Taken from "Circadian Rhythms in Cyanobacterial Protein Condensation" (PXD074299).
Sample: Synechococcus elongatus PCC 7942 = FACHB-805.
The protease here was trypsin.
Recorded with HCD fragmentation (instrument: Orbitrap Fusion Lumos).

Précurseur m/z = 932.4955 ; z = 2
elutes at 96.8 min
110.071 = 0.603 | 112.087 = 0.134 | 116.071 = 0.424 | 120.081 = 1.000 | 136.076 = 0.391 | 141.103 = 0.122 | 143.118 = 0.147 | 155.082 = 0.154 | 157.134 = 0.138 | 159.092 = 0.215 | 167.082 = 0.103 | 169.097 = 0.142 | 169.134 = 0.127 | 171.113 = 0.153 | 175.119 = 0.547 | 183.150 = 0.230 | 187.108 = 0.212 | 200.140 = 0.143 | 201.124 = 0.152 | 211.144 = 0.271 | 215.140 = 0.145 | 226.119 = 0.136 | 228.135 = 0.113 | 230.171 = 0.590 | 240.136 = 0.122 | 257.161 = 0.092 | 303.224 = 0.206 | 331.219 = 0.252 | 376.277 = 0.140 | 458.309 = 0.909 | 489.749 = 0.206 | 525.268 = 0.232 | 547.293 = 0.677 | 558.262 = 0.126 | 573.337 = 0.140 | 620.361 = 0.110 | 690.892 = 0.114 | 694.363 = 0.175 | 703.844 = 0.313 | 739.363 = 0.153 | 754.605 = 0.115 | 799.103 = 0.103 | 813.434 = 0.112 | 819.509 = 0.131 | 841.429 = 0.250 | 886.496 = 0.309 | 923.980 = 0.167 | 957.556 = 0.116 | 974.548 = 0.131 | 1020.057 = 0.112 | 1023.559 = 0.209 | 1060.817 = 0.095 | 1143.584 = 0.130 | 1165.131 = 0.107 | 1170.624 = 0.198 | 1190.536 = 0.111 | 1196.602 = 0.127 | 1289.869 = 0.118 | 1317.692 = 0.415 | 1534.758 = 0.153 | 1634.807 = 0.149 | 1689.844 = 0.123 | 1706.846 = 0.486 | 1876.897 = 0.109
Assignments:
* 175.119 = y1 +R
* 458.309 = y4 +ALV
* 573.337 = y5 +D
* 886.496 = y8 +ALE
* 1023.559 = y9 +H
* 1170.624 = y10 +F
* 1317.692 = y11 +F
* 331.219 = b1 +[TMT6plex]-T
* 547.293 = b3 +TD
* 694.363 = b4 +F
* 841.429 = b5 +F
* 525.268 = b7 2+ +HA
* 703.844 = b10 2+ +LED
* 739.363 = b11 2+ +A
* 257.161 = y2-NH3
* 303.224 = a1
* 813.434 = a5
* 923.980 = parent-NH3 2+
* 110.071 = imm(H)
* 112.087 = imm(R-NH3)
* 120.081 = imm(F)
* 230.171 = whole tag
Best candidate: [TMT6plex]-TTDFFHALEDALVR (99%)
Modified residues: a TMT 6/10/11-plex tag on the N-terminus | Precursor error: +1.9 ppm | Bonds covered: 10 of 13 | Neutral mass: 1862.976 Da | Residues whose order the peaks leave open: T2-D3, L8-E9, L12-V13